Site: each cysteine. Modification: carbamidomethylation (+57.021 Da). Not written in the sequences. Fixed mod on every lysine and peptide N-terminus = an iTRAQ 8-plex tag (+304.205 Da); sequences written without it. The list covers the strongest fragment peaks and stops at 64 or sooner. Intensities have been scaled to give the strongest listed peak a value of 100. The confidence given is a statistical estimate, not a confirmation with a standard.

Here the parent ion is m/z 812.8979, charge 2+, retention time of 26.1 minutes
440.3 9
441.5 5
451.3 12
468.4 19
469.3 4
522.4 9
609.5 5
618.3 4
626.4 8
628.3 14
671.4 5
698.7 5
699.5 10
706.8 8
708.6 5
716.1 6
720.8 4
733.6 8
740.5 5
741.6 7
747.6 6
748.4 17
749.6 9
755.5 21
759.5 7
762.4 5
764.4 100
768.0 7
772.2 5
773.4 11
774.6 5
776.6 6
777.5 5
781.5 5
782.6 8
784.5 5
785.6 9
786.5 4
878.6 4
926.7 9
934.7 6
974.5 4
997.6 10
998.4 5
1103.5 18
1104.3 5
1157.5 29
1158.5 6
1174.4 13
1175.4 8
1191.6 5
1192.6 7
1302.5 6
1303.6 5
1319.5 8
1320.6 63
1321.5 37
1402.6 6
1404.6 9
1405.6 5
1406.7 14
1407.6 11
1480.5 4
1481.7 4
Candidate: YCADCEAK, probability 98%
Modified residues: only the fixed ones
Chemical formula: C54[13C]14H109N17[15N]2O22S2
Intensity explained: 27%
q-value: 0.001
Measured neutral mass: 1623.781 Da
Order taken from the database: D4-C5
Matched peaks:
y7	1157.5
b1	468.4
b6	1103.5
b2	628.3
b7	1174.4
y1	451.3
b3	699.5
y6	997.6
y5	926.7
y2	522.4
a1	440.3
b7 iso1	1175.4
y7 iso1	1158.5
b6 iso1	1104.3
a3	671.4
b5	974.5
b1 iso1	469.3

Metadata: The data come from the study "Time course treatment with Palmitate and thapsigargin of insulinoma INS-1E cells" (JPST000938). The sample material stems from Rattus rattus. Conditions of this sample: material: INS-1E insulinoma cells; strain: INS-1E. Peptides were produced with trypsin as the protease. Fragment spectra were generated by CID and measured on LTQ Orbitrap Velos. Expect fragment mass errors of up to 0.5 m/z.